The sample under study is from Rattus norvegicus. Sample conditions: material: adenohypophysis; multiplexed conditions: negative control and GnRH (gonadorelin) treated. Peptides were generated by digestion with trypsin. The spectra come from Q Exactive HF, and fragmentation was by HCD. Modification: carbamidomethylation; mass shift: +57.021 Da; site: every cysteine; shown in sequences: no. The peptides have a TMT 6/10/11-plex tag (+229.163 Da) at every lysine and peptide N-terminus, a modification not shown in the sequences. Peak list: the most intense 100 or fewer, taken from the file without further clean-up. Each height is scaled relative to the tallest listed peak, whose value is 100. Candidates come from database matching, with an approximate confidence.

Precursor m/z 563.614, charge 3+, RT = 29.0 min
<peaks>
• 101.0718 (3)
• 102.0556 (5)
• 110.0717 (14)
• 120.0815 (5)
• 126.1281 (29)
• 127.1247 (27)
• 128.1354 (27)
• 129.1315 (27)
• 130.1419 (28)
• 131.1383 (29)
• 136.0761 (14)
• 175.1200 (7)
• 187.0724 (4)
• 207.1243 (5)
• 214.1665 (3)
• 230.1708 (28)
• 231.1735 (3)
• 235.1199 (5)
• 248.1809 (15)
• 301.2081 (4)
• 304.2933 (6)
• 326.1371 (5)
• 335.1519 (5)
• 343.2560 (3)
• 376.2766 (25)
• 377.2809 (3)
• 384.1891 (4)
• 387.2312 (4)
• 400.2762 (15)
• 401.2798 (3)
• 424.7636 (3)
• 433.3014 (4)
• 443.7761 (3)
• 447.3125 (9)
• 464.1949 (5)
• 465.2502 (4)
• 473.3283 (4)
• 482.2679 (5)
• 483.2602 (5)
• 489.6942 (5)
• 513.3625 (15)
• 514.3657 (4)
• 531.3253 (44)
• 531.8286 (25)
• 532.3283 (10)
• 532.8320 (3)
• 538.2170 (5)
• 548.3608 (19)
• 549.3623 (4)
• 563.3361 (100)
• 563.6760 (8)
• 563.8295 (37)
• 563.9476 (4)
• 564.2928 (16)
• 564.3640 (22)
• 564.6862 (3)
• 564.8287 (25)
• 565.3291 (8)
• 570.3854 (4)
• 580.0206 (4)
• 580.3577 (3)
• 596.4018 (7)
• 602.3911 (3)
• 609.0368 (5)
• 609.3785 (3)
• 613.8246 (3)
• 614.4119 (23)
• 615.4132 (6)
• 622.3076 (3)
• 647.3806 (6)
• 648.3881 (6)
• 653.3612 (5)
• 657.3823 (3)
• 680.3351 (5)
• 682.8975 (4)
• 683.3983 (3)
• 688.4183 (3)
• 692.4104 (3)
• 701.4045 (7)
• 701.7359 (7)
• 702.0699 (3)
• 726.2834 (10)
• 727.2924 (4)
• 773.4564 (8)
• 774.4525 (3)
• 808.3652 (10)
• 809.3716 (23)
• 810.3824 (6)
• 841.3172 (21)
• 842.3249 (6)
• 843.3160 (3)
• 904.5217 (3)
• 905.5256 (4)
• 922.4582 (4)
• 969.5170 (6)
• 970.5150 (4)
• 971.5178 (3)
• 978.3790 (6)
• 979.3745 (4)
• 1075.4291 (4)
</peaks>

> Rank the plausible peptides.
AVITPHDFDECR
Confidence in the match: high, 99%

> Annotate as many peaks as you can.
102.06  imm E
110.07  imm H
120.08  imm F
126.13  reporter ion
127.12  reporter ion
128.14  reporter ion
129.13  reporter ion
130.14  reporter ion
131.14  reporter ion
175.12  y1
230.17  intact tag
231.17  intact tag M+1
301.21  b1
335.15  y2
400.28  b2
401.28  b2 M+1
424.76  b6^2+
464.19  y3
489.69  y7^2+
513.36  b3
514.37  b3 M+1
538.22  y8^2+
596.40  b4-H2O
614.41  b4
615.41  b4 M+1
726.28  y5
727.29  y5 M+1
841.32  y6
842.32  y6 M+1
978.38  y7
979.37  y7 M+1
1075.43  y8

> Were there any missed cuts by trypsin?
Zero missed sites.

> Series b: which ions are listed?
b1, b2, b3, b4 and b6.

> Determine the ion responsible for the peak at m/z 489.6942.
Ion y7^2+ is the peak at m/z 489.6942: the last 7 residues (HDFDECR), charge 2+.